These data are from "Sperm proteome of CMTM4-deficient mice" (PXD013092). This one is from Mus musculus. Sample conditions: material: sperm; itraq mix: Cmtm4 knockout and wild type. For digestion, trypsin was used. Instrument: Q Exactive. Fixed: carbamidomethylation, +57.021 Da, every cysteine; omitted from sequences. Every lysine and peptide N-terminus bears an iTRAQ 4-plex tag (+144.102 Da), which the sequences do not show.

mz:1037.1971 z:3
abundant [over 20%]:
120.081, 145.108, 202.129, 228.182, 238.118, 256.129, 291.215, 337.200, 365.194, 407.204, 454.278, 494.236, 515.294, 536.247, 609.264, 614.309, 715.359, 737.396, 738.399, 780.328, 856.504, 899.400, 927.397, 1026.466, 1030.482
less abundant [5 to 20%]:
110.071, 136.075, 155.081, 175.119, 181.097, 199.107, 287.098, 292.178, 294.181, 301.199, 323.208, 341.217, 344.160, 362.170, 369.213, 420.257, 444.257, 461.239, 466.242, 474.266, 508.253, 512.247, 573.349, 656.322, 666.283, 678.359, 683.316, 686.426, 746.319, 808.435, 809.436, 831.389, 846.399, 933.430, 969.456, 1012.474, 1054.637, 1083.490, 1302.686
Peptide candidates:
* GYEN[Deamidated]GNFVGPTIISNVKPSMTCYK, 0.99
Precursor error: +2.2 ppm
Matched intensity: 65%
Cleavages seen: 17 of 23
Order not shown by the fragments: P10-V16
Peak assignments:
291.215: y_1+
454.278: y_2+
614.309: y_3+
715.359: y_4+
846.399: y_5+
933.430: y_6+
1030.482: y_7+
1302.686: y_8+
202.129: b_1+
365.194: b_2+
494.236: b_3+
609.264: b_4+
666.283: b_5+
780.328: b_6+
927.397: b_7+
1026.466: b_8+
1083.490: b_9+
1012.474: y_7-H2O+
337.200: a_2+
466.242: a_3+
899.400: a_7+
155.081: GP internal
181.097: PT-H2O internal
199.107: PT internal
238.118: GPT-H2O internal
256.129: GPT internal
287.098: N[Deamidated]GN internal
369.213: GPTI internal
573.349: SNVK internal
120.081: immonium F
136.075: immonium Y
145.108: whole tag